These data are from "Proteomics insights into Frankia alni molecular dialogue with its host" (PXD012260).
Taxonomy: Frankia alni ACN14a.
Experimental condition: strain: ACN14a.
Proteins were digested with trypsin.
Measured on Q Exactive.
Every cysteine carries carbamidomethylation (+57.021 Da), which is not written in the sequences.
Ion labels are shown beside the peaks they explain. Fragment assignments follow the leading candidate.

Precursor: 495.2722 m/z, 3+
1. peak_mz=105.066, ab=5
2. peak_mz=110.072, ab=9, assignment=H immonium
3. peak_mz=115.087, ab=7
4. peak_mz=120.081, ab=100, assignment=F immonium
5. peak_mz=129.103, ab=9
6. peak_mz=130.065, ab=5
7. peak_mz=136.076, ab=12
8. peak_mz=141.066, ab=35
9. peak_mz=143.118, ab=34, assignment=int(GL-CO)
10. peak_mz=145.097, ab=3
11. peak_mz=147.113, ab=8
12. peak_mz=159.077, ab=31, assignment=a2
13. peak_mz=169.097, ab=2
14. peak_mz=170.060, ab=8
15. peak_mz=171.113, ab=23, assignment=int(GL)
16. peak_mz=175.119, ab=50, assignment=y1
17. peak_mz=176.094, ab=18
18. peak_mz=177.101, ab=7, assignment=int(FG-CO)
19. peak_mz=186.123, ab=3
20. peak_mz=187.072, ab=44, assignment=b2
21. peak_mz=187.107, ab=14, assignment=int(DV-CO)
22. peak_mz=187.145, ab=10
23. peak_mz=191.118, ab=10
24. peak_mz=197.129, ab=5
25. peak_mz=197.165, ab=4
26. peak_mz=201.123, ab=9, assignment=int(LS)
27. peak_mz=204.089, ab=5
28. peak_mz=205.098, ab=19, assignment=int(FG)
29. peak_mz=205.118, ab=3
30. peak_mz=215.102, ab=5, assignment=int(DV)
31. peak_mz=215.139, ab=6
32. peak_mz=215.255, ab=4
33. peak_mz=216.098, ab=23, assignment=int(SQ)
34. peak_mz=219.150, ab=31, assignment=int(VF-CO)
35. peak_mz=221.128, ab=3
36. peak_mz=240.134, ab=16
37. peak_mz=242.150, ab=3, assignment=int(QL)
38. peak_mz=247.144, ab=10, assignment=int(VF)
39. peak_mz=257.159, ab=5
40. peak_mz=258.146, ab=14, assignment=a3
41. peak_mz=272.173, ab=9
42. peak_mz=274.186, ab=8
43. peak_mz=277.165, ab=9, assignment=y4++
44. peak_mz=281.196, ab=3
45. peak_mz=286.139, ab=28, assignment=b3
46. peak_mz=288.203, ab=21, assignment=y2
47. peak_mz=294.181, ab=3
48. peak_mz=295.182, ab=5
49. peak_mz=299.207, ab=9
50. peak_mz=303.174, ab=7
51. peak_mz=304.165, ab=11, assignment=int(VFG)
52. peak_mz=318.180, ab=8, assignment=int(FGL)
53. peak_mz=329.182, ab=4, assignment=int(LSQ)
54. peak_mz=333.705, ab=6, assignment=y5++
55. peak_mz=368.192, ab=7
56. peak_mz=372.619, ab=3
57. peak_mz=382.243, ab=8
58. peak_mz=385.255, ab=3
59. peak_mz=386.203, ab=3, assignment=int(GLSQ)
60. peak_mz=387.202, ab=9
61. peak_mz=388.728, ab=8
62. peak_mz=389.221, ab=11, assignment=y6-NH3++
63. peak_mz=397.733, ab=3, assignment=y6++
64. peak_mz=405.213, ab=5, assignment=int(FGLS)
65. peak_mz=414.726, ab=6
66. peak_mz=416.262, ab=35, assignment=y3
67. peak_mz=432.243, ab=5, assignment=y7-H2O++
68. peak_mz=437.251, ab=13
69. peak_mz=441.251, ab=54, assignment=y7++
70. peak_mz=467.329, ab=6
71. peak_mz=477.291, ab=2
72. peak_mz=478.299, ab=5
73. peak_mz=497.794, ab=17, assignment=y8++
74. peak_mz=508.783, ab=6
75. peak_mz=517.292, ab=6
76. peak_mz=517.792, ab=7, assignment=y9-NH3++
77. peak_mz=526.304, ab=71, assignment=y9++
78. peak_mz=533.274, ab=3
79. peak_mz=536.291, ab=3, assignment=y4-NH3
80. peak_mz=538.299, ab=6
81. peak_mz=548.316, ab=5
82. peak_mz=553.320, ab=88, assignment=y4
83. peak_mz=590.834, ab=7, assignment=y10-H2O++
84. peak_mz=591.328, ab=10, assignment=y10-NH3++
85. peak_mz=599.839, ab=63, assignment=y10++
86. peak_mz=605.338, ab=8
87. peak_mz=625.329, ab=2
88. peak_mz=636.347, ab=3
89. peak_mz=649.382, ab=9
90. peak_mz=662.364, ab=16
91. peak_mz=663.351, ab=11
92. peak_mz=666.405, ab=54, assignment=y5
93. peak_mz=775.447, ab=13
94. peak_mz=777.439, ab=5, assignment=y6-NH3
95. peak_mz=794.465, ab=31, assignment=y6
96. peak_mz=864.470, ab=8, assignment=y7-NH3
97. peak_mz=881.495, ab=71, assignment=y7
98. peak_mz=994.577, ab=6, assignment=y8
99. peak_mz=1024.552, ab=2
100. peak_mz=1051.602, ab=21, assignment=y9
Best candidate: ADVFGLSQLHQLR
Confidence: very strong
Modified residues: none
Calculated monoisotopic mass: 1482.7943 Da
Precursor error: +0.3 ppm
Share of listed intensity explained: 74%
Cleavages seen: 11 of 12
Protein match: Transcription-repair-coupling factor (mfd, Q0RCG4)
Position in protein: 980-992
Order not shown by the fragments: A1-D2